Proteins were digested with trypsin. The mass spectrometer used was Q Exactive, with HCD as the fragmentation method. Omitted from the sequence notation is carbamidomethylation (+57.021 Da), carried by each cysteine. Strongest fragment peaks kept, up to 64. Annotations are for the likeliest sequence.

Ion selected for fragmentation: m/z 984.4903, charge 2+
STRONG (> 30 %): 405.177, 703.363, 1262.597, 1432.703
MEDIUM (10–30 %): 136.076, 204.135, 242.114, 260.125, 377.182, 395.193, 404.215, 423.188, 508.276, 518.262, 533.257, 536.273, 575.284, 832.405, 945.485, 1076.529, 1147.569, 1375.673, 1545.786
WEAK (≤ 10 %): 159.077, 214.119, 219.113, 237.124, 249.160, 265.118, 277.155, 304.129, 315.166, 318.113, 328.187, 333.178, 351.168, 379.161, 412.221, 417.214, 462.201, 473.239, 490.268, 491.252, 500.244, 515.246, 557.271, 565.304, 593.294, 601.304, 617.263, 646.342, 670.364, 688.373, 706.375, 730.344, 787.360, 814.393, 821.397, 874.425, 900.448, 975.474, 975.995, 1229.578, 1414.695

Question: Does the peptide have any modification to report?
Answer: Negative.

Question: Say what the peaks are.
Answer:
y2 +GK 204.135
y3 +E 333.178
y4 +A 404.215
y5 +E 533.257
y6 +L 646.342
y7 +G 703.363
y8 +E 832.405
y9 +L 945.485
y10 +M 1076.529
y11 +A 1147.569
y12 +D 1262.597
y13 +I 1375.673
y14 +G 1432.703
y15 +I 1545.786
b2 +TG 159.077
b3 +T 260.125
b4 +Y 423.188
b5 +I 536.273
b6 +G 593.294
b7 +I 706.375
b8 +D 821.397
y3-H2O 315.166
y5-H2O 515.246
y8-H2O 814.393
y14-H2O 1414.695
b3-H2O 242.114
b4-H2O 405.177
b5-H2O 518.262
b6-H2O 575.284
b7-H2O 688.373
b9-H2O 874.425
a4 395.193
a5 508.276
precursor-H2O(2+) 975.474
internal TY-CO 237.124
internal YI-CO 249.160
internal TY 265.118
internal YI 277.155
internal DAM 318.113
Y immonium 136.076

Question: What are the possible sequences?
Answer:
  TGTYIGIDAMLEGLEAEGK, probability 99%

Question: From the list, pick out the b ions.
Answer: b2, b3, b4, b5, b6, b7 and b8.